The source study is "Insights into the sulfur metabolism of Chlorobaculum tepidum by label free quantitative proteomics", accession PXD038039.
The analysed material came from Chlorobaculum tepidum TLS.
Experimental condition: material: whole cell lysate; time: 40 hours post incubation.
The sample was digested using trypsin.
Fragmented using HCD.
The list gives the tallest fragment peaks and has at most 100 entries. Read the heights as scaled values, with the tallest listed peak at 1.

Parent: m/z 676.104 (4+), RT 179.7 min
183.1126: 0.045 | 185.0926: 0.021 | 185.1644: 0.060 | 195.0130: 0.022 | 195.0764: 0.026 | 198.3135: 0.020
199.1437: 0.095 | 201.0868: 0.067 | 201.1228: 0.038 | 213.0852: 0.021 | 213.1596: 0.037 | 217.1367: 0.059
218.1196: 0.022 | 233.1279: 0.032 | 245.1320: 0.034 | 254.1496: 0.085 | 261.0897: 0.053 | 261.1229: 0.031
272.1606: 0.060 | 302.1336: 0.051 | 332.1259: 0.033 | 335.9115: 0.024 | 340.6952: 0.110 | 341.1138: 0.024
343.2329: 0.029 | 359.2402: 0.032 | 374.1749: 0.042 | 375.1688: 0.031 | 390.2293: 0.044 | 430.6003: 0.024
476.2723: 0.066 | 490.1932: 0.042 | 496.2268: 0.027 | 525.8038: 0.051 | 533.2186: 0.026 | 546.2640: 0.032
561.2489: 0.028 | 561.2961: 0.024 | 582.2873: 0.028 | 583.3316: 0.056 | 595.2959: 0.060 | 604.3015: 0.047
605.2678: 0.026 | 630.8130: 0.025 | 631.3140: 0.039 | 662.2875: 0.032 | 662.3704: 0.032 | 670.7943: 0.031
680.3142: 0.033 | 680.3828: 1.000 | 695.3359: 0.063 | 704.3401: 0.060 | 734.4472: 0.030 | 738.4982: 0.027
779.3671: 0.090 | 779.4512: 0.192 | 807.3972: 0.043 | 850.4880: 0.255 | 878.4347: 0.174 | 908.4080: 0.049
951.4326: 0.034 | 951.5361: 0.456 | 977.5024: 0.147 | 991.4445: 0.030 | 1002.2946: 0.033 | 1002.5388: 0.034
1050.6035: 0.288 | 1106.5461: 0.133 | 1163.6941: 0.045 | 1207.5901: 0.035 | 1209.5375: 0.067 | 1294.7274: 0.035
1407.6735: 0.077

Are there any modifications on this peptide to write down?
No modification to report.

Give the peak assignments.
680.38 → y6
951.54 → y9
1050.60 → y10
850.49 → y8
779.45 → y7
878.43 → b8
977.50 → b9
1106.55 → b10
340.70 → y6(2+)
199.14 → b2
254.15 → int. VTA-H2O
1407.67 → b13
201.09 → int. AE
476.27 → y9(2+)
695.34 → b13-H2O(2+)
704.34 → b13(2+)
595.30 → b11-H2O(2+)
185.16 → int. IV-CO
272.16 → int. VTA
217.14 → int. MI-CO
583.33 → y5
261.09 → int. EM
302.13 → int. ETA
525.80 → y10(2+)
604.30 → b11(2+)
183.11 → int. VT-H2O
1163.69 → y11
390.23 → y7(2+)
807.40 → b7
374.17 → int. EMI
631.31 → b12-H2O(2+) M+1
201.12 → int. VT
213.16 → int. IV
1207.59 → b11
1294.73 → y12
245.13 → int. MI
332.13 → int. AEM
662.37 → y6-H2O
359.24 → y3
630.81 → b12-H2O(2+)
185.09 → int. PS

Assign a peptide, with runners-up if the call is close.
VVENLHDAVETAEMIVTAVPSHALR 99%

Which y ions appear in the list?
y3, y5, y6, y7, y8, y9, y10, y11 and y12.

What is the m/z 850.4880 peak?
The signal at m/z 850.4880 is annotated y8: the last 8 residues (AVPSHALR), charge 1+.